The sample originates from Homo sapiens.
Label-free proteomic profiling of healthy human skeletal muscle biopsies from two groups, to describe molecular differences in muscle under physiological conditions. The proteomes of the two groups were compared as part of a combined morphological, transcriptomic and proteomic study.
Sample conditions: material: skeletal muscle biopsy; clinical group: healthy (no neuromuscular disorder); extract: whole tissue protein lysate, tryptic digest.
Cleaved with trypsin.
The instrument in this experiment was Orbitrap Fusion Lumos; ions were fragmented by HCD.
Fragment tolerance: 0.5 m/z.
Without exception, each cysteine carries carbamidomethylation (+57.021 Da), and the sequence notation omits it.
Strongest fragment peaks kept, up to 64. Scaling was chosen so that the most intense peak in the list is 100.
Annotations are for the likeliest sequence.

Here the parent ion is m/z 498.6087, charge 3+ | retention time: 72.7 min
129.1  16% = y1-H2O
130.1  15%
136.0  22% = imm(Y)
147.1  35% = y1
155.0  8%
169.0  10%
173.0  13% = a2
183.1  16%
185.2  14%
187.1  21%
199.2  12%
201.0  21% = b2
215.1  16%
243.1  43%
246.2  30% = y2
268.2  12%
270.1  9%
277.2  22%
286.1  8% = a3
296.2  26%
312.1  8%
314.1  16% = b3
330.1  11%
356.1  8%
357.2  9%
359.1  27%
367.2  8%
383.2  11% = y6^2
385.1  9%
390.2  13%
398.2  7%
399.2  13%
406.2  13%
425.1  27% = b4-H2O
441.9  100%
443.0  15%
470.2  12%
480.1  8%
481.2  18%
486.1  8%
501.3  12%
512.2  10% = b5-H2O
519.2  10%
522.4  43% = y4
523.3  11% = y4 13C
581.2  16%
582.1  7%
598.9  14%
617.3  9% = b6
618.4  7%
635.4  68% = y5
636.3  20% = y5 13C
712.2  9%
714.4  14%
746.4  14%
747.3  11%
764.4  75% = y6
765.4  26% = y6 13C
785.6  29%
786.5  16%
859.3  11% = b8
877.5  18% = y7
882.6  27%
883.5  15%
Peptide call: EALESSLELYLVK, high
Molecular formula: C68H112N14O23; Monoisotopic mass: 1492.8025 Da; Precursor mass error: +1.2 ppm; Intensity explained: 41%; Bond coverage: 8 of 12; Protein match: Titin (TTN, Q8WZ42); Position in protein: 5184-5196; Precursor neutral mass: 1492.804 Da; Order taken from the database: E1-A2, E4-S6, Y10-L11